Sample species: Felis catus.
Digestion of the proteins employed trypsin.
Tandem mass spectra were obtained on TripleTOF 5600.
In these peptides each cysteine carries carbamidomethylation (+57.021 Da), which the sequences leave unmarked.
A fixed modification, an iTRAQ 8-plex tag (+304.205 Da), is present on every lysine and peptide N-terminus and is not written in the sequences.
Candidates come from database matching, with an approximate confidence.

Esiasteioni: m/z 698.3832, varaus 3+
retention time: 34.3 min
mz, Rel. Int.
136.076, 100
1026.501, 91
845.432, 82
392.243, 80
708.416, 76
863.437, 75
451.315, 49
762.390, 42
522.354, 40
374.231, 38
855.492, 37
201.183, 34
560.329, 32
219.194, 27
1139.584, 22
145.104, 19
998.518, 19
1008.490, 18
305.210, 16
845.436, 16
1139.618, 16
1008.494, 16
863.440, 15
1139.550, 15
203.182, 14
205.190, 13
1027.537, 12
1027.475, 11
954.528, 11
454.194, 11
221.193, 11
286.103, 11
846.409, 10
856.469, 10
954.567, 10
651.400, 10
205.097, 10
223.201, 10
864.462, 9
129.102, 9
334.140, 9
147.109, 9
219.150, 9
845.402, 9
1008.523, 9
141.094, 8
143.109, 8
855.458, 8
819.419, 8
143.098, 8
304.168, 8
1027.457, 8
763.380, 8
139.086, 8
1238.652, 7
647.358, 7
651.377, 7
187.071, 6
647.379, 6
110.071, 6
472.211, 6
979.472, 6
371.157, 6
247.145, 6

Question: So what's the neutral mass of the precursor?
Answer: 2092.128 Da, the result of (m/z minus 1.00728) times 3.

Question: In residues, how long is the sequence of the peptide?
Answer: 14 residues in total.

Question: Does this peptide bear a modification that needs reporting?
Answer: No reportable modification.

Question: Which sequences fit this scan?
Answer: SPASDTYIVFGEAK (almost certain)

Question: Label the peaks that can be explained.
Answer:
| m/z | ion |
|---|---|
| 451.315 | y1 |
| 522.354 | y2 |
| 651.400 | y3 |
| 708.416 | y4 |
| 855.492 | y5 |
| 392.243 | b1 |
| 560.329 | b3 |
| 647.358 | b4 |
| 762.390 | b5 |
| 863.440 | b6 |
| 1026.501 | b7 |
| 1139.584 | b8 |
| 1238.652 | b9 |
| 845.432 | b6-H2O |
| 1008.494 | b7-H2O |
| 187.071 | internal-GE |
| 205.097 | internal-FG |
| 219.150 | internal-VF-CO |
| 247.145 | internal-VF |
| 334.140 | internal-FGE |
| 371.157 | internal-PASD |
| 136.076 | imm. Y |
| 305.210 | tag ion |

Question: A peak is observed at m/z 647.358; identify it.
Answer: At m/z 647.358 the ion is b4, which denotes the first 4 residues (SPAS), charge 1+.